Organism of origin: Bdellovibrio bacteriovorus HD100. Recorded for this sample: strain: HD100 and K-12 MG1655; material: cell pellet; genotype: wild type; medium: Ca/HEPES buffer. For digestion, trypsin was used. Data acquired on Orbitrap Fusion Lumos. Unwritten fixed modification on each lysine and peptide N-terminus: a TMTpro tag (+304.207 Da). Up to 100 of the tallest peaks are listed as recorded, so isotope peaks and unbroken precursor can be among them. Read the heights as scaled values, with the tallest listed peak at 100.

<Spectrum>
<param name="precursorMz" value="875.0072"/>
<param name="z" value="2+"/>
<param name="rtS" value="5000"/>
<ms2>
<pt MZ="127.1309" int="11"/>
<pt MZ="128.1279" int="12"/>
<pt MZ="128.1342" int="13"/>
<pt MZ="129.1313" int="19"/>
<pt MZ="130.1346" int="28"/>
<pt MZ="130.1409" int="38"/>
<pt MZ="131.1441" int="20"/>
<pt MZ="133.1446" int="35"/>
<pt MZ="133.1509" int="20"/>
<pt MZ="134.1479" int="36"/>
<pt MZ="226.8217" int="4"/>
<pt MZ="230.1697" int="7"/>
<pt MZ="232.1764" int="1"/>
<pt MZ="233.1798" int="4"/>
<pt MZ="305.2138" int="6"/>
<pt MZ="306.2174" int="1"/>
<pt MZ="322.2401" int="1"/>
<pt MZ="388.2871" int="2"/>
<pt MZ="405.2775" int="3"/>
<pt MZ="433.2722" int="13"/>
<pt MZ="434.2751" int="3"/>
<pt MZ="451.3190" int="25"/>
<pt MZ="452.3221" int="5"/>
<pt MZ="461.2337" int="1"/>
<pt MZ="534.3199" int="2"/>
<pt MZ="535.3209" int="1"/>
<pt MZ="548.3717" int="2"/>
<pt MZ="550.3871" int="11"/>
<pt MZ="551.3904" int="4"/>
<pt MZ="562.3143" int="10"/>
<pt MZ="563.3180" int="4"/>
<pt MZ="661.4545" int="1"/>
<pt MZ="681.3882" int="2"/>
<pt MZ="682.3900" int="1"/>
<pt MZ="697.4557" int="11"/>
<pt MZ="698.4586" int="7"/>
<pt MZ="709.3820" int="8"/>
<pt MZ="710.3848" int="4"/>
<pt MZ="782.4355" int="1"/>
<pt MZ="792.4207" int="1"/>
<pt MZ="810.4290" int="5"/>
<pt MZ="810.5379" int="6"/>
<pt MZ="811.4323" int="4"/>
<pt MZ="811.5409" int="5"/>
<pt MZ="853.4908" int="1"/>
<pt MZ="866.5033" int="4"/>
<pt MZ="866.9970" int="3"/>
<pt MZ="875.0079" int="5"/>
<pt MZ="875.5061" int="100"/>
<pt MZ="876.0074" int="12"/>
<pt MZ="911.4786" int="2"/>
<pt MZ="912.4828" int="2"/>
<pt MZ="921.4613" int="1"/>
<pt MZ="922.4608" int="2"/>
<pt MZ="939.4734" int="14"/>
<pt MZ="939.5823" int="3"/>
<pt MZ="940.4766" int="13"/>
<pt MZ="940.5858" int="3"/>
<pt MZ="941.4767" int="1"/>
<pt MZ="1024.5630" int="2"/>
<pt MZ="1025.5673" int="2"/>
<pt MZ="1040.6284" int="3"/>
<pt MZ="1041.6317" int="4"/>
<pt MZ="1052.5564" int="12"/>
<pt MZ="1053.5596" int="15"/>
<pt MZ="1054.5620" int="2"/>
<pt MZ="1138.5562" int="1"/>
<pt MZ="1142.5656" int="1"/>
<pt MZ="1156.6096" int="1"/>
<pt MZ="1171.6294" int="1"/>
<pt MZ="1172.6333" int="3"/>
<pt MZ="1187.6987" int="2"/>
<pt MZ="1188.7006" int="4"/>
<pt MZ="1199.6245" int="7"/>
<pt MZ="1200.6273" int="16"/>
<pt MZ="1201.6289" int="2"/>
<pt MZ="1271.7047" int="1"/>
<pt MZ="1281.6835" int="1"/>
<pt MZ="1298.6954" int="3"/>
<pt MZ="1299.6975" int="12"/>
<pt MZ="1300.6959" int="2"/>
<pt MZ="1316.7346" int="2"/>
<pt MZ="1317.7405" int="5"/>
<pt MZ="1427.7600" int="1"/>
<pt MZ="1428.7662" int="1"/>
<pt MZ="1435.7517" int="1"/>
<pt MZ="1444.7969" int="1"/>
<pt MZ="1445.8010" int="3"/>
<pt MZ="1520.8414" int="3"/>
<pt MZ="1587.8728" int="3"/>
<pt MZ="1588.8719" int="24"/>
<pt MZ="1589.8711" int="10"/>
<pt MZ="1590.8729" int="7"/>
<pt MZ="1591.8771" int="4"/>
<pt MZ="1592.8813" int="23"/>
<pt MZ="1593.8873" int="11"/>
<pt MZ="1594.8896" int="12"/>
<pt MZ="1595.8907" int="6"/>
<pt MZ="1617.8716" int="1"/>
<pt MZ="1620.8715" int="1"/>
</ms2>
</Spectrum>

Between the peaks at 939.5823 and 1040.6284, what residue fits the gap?
The peaks are 101.0461 apart, matching threonine (T) with residue mass 101.0477.

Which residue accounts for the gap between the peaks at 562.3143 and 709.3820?
Gap: 147.0677 | Match: phenylalanine (F) | Residue mass: 147.0684

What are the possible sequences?
QEFTELFVK
Confidence: confident

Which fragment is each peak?
451.3190 y1+, 550.3871 y2+, 697.4557 y3+, 810.5379 y4+, 939.5823 y5+, 1040.6284 y6+, 1187.6987 y7+, 1316.7346 y8+, 433.2722 b1+, 562.3143 b2+, 709.3820 b3+, 810.4290 b4+, 939.4734 b5+, 1052.5564 b6+, 1199.6245 b7+, 1298.6954 b8+, 792.4207 b4-H2O+, 921.4613 b5-H2O+, 405.2775 a1+, 534.3199 a2+, 681.3882 a3+, 782.4355 a4+, 911.4786 a5+, 1024.5630 a6+, 1171.6294 a7+, 875.0079 prec++, 305.2138 intact tag, 127.1309 reporter ion, 128.1279 reporter ion, 128.1342 reporter ion, 129.1313 reporter ion, 130.1346 reporter ion, 130.1409 reporter ion, 131.1441 reporter ion, 133.1446 reporter ion, 133.1509 reporter ion, 134.1479 reporter ion, 306.2174 intact tag iso1, 434.2751 b1+ iso1, 452.3221 y1+ iso1, 535.3209 a2+ iso1, 551.3904 y2+ iso1, 563.3180 b2+ iso1, 682.3900 a3+ iso1, 698.4586 y3+ iso1, 710.3848 b3+ iso1, 811.4323 b4+ iso1, 811.5409 y4+ iso1, 912.4828 a5+ iso1, 922.4608 b5-H2O+ iso1, 940.4766 b5+ iso1, 940.5858 y5+ iso1, 941.4767 b5+ iso2, 1053.5596 b6+ iso1, 1054.5620 b6+ iso2

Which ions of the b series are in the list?
b1, b2, b3, b4, b5, b6, b7 and b8.

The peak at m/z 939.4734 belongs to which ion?
m/z 939.4734 is identified as b5+, representing the first 5 residues (QEFTE), charge 1+.

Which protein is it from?
Large ribosomal subunit protein bL21 (rplU, Q6MGS3), residues 90 to 98.

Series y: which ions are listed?
y1, y2, y3, y4, y5, y6, y7 and y8.